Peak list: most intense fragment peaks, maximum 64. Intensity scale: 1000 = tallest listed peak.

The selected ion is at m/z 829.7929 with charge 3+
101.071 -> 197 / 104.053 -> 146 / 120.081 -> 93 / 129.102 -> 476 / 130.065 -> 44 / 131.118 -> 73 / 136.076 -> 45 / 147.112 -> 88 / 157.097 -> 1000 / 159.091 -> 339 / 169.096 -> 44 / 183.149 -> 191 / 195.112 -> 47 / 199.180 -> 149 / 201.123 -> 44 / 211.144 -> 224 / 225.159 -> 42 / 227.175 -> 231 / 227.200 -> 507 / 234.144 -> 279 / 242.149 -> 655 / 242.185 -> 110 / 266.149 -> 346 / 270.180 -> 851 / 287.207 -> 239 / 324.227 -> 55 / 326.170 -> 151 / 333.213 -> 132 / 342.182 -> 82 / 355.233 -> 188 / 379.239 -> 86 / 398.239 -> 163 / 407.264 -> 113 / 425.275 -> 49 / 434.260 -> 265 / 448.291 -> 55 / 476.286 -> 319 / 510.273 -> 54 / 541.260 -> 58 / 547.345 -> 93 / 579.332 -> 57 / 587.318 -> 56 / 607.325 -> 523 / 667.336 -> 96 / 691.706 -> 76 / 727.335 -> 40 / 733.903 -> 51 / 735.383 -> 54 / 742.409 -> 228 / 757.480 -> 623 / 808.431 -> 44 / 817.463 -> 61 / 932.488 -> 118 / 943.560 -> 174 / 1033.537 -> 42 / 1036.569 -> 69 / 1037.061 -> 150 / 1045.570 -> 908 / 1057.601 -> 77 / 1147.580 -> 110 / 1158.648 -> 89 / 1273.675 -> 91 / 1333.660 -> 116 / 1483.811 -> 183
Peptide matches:
1) [Carbamyl]-LLQPPAPIMPLDTNWPLLTVSK 99%
PTMs: carbamylation on the N-terminus | Elemental formula: C116H187N27O31S | Calculated mass: 2486.3607 Da | Share of listed intensity explained: 81% | Cleavages seen: 14 of 21 | Protein match: Coatomer subunit alpha (COPA, P53621) | Precursor neutral mass: 2486.357 Da
Annotated peaks:
b1	157.097
y19++	1045.570
b2	270.180
int. LQ	242.149
y7	757.480
int. PPAPIM	607.325
a1	129.102
int. PPA	266.149
immonium W	159.091
int. PPAPI	476.286
y2	234.144
y4	434.260
int. LL	227.175
y13++	742.409
int. PI	211.144
immonium Q	101.071
int. PI-CO	183.149
y13	1483.811
y8	943.560
b3	398.239
int. PLD	326.170
y19-NH3++	1037.061
int. LL-CO	199.180
immonium M	104.053
y3	333.213
a2	242.185
y5	547.345
y11	1273.675
y10	1158.648
y1	147.112
int. PIM	342.182
y9	1057.601
y19-H2O++	1036.569
int. PLDTN	541.260
int. PLL	324.227
int. PAPIM	510.273
y13-NH3++	733.903
int. PLLT	425.275
int. PP	195.112
int. PA	169.096
int. TV	201.123
int. PLDTNW	727.335

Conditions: The material is from Homo sapiens. Recorded for this sample: material: cell line; strain: 59M. The sample was digested using trypsin. Fragment ions were generated by HCD.